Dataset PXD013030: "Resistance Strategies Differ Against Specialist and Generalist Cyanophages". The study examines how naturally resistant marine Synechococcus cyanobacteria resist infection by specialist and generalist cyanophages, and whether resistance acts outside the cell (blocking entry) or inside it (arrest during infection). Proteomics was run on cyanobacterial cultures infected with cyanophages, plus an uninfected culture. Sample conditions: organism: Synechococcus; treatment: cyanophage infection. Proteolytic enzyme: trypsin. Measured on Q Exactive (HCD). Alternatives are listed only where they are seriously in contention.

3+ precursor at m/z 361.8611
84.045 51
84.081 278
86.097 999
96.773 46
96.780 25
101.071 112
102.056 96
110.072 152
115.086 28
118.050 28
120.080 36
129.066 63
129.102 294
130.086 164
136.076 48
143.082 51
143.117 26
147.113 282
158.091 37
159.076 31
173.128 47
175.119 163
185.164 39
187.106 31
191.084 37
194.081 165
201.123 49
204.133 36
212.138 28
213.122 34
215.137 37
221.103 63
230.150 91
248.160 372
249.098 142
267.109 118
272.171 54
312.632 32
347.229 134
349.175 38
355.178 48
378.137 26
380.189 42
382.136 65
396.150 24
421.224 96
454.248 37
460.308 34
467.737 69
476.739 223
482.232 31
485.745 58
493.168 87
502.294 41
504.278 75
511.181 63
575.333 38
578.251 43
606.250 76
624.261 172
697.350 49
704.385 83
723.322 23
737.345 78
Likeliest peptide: LEHEDLVTK - almost certain, 99%
Formula: C47H78N12O17 | Share of listed intensity explained: 72% | Backbone bonds with an ion: 8 of 8 | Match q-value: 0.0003 | Observed mass: 1082.561 Da
Explained peaks: 86.097 (L/I immonium), 248.160 (y(2)), 129.102 (y(1)-H2O), 147.113 (y(1)), 84.081 (K-NH3 immonium), 476.739 (y(8)-H2O++), 624.261 (b(5)), 130.086 (y(1)-NH3), 110.072 (H immonium), 249.098 (int EH-H2O), 347.229 (y(3)), 267.109 (int EH), 102.056 (E immonium), 421.224 (y(7)++), 230.150 (y(2)-H2O), 704.385 (y(6)), 737.345 (b(6)), 606.250 (b(5)-H2O), 382.136 (int HED), 511.181 (int EHED), 485.745 (y(8)++), 84.045 (E-H2O immonium), 201.123 (int VT), 173.128 (int VT-CO), 380.189 (b(3)), 575.333 (y(5)), 215.137 (a(2)), 460.308 (y(4)), 312.632 (b(5)++), 378.137 (int EHE-H2O), 396.150 (int EHE)